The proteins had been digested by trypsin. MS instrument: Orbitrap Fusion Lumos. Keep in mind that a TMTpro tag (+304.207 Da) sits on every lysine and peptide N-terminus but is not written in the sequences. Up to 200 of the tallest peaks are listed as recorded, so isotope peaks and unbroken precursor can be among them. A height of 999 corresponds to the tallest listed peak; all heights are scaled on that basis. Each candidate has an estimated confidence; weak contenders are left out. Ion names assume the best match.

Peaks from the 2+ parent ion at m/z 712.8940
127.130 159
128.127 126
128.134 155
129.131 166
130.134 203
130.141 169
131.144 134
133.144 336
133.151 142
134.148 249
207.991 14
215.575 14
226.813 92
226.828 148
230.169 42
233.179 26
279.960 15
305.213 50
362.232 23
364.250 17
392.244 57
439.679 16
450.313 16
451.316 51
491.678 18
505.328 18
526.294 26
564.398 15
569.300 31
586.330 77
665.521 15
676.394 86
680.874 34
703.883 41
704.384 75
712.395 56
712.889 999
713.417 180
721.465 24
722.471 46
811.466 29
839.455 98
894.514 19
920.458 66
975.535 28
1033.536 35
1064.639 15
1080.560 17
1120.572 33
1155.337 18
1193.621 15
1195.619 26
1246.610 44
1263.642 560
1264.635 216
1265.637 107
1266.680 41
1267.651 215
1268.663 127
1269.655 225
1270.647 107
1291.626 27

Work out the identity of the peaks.
712.889 -> parent^2 | 133.144 -> reporter | 134.148 -> reporter | 130.134 -> reporter | 130.141 -> reporter | 129.131 -> reporter | 127.130 -> reporter | 128.134 -> reporter | 133.151 -> reporter | 131.144 -> reporter | 128.127 -> reporter | 839.455 -> b5 | 676.394 -> b4 | 586.330 -> y6 | 704.384 -> parent-NH3^2 | 920.458 -> y9 | 392.244 -> b1 | 305.213 -> cleaved tag | 703.883 -> parent-H2O^2 | 1033.536 -> y10 | 569.300 -> y6-NH3 | 505.328 -> b2 | 1080.560 -> b8 | 364.250 -> a1

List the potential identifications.
SLGNYPGSLGR
ID confidence: confident, 99%
Runners-up: n/a

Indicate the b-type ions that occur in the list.
b1, b2, b4, b5 and b8.

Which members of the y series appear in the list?
y6, y9 and y10.

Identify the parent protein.
Putative carboxypeptidase (ycjI, Q6MHN2), residues 225 to 235.